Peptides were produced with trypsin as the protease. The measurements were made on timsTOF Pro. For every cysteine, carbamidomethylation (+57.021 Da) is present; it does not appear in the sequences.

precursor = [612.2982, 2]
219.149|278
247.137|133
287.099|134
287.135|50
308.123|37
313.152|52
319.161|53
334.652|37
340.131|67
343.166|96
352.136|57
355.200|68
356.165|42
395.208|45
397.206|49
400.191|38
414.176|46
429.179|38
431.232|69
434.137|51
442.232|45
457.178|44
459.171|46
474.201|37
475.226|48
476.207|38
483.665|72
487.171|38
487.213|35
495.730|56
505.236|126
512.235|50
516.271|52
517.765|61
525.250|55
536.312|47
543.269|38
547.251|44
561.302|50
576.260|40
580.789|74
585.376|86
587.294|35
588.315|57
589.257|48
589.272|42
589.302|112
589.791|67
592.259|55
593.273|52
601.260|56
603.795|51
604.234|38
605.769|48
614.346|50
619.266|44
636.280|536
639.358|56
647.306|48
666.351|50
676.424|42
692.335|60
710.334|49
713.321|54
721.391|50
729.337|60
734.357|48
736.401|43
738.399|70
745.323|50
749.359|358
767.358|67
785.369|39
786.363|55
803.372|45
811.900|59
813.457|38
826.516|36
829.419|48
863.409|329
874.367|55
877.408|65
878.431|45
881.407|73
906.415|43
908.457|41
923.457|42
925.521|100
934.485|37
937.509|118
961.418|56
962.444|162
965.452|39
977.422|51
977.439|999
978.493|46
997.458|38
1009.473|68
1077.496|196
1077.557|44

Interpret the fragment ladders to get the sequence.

From precursor m/z 612.2982 and charge 2+, the neutral mass comes to 1222.582 Da.

y series, C-terminal residue first, counted from water plus a proton (19.018):
y ion 319.161: +300.143 = a gap that this step does not resolve
y ion 505.236: +186.075 = W
y ion 636.280: +131.044 = M
y ion 749.359: +113.079 = L/I
y ion 863.409: +114.050 = N
y ion 977.439: +114.030 = N
Taking the last y ion from MH+ leaves 246.15 = maybe F + V; order not shown

b ladder, starting at 1.007 for a proton, read from the N-terminus:
b ion 475.226: +474.219 = a gap that this step does not resolve
b ion 588.315: +113.089 = L/I
b ion 1077.496: +489.181 = a gap that this step does not resolve
MH+ - H2O - last b ion: 128.08 = K

From b 1077.496, y 319.161 and the neutral mass: 172.06 = maybe D + G; order not shown

Reading, N- to C-terminus: [gap 246.15]NNLMW[gap 172.06]K (unresolved stretches are given as masses). I and L are not distinguished.

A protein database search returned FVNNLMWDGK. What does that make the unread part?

Gap 246.15 -> FV (246.137)
Gap 172.06 -> DG (172.048)
Calculated mass 1222.580 Da; observed 1222.582 Da.

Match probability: 0.99
Explained peaks: 219.149 -> a2, 319.161 -> y3, 475.226 -> b4, 505.236 -> y4, 588.315 -> b5, 603.795 -> precursor-NH3++, 619.266 -> y5-NH3, 636.280 -> y5, 749.359 -> y6, 863.409 -> y7, 977.439 -> y8, 1077.496 -> b9